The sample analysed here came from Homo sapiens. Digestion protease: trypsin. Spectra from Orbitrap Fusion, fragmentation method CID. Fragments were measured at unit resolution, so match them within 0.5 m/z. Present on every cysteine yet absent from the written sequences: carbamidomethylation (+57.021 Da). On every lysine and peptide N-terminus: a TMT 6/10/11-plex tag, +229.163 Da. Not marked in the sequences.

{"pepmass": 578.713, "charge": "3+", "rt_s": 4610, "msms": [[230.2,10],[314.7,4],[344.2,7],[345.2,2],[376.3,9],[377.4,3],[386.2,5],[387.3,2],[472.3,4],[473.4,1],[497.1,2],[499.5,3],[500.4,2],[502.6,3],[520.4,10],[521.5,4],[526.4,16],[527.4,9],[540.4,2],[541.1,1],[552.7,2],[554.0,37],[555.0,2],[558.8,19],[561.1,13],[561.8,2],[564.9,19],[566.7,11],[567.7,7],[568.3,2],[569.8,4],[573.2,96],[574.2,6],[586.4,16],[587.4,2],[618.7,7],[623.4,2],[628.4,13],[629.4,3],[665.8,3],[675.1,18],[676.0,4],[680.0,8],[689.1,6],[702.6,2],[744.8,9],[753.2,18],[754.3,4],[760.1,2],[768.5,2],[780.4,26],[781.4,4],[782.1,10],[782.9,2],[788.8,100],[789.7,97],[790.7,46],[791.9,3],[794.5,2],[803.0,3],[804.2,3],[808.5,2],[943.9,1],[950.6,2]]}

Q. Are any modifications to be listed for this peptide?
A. No, none.

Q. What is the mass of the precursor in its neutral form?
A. The calculation (m/z − 1.00728) × 3 returns 1733.117 Da.

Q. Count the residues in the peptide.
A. It contains 8 residues.

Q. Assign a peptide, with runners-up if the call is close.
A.
1. RLEYKPIK | 99%

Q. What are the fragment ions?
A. 314.7 b3++, 376.3 y1, 377.4 y1 M+1, 386.2 b1, 499.5 b2, 554.0 y5++, 586.4 y3, 587.4 y3 M+1, 618.7 y6++, 623.4 b6++, 628.4 b3, 629.4 b3 M+1, 675.1 y7++, 680.0 b7++

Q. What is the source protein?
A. Pyruvate carboxylase, mitochondrial (PC, P11498), residues 31 to 38.